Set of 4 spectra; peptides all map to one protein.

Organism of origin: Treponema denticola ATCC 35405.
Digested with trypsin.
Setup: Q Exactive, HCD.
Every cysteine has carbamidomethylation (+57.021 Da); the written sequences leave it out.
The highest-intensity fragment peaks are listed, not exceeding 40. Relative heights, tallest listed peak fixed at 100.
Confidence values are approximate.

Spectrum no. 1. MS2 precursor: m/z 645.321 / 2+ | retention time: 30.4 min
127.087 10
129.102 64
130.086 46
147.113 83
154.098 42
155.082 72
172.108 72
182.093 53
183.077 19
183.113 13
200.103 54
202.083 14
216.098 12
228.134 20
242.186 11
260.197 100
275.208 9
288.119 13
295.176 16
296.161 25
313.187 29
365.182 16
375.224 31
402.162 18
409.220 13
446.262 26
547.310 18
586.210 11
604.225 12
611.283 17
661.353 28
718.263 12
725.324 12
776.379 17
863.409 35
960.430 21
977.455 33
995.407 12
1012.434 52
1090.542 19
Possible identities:
  QALNSDNTADIK - 99%
Fragment matches:
260.197	y2
147.113	y1
172.108	a2
129.102	y1-H2O
200.103	b2
182.093	b2-H2O
1012.434	b10-H2O
130.086	y1-NH3
863.409	y8
977.455	y9
375.224	y3
313.187	b3
661.353	y6
446.262	y4
296.161	b3-NH3
960.430	y9-NH3
228.134	int LN
183.077	b2-NH3
1090.542	y10
402.162	int DNTA
547.310	y5
611.283	b6-H2O
776.379	y7
295.176	b3-H2O
202.083	int NS
409.220	b4-H2O
288.119	int TAD
216.098	int NT
725.324	b7-H2O
242.186	y2-H2O

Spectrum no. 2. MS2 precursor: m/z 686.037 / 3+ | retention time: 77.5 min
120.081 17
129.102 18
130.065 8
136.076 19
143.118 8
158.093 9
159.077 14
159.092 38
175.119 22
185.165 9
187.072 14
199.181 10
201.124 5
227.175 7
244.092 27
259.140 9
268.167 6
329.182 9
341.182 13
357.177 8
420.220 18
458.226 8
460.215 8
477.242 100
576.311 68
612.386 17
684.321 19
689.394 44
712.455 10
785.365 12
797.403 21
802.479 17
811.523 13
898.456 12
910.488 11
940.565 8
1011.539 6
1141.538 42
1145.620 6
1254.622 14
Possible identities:
  DAGITPDKIDDILLVGGSTR - 99%
Fragment matches:
477.242	y5
576.311	y6
689.394	y7
1141.538	b11
244.092	b3
175.119	y1
684.321	int PDKIDD
420.220	y4
802.479	y8
1254.622	b12
187.072	b2
159.077	a2
341.182	int PDK
199.181	int IL-CO
329.182	a4
259.140	y2-NH3
158.093	y1-NH3
458.226	b5
357.177	b4
460.215	y5-NH3
227.175	int IL
1145.620	y11

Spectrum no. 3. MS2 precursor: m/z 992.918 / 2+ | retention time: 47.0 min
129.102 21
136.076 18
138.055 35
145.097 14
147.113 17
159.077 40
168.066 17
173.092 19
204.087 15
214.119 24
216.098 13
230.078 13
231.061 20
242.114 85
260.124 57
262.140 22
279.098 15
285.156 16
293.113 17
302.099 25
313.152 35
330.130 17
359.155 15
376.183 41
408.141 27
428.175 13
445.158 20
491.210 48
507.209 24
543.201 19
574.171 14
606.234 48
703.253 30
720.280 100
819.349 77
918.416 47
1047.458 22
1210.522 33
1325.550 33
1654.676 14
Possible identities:
  TGTADDVDYEVVNDDNDK - 99%
Fragment matches:
720.280	y6
242.114	b3-H2O
819.349	y7
260.124	b3
491.210	y4
606.234	y5
918.416	y8
376.183	y3
159.077	b2
313.152	b4-H2O
1210.522	y10
1325.550	y11
703.253	y6-NH3
408.141	int DYE
302.099	int ADD
507.209	int VDYE
214.119	int VN
262.140	y2
1047.458	y9
129.102	y1-H2O
231.061	int DD
445.158	int DDVD
543.201	b6-H2O
173.092	int TA
136.076	imm(Y)
147.113	y1
293.113	int YE
330.130	int DDV
279.098	int DY
359.155	y3-NH3
145.097	int TA-CO
1654.676	y14
428.175	b5-H2O
230.078	int ND

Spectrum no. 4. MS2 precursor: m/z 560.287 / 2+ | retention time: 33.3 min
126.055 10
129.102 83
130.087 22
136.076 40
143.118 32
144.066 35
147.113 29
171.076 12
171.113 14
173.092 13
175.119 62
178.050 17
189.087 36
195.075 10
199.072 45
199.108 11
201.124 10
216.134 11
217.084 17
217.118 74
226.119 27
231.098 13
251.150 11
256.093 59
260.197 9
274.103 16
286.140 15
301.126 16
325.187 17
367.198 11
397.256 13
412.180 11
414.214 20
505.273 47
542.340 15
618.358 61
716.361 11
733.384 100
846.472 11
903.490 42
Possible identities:
  DTGIDLSKDR - 99%
Fragment matches:
733.384	y6
175.119	y1
618.358	y5
256.093	b3-H2O
505.273	y4
199.072	b2-H2O
903.490	y8
189.087	a2
143.118	int GI-CO
217.084	b2
274.103	b3
286.140	int GID
171.113	int GI
367.198	y6++
716.361	y6-NH3
216.134	int SK
846.472	y7
201.124	int LS

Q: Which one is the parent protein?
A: Chaperone protein DnaK (dnaK, Q73Q16).

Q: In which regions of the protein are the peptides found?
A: DTGIDLSKDR (241-250), DAGITPDKIDDILLVGGSTR (320-339), QALNSDNTADIK (568-579), TGTADDVDYEVVNDDNDK (629-646).

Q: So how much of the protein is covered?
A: The sequence coverage is 60 of 646 residues, equal to 9%.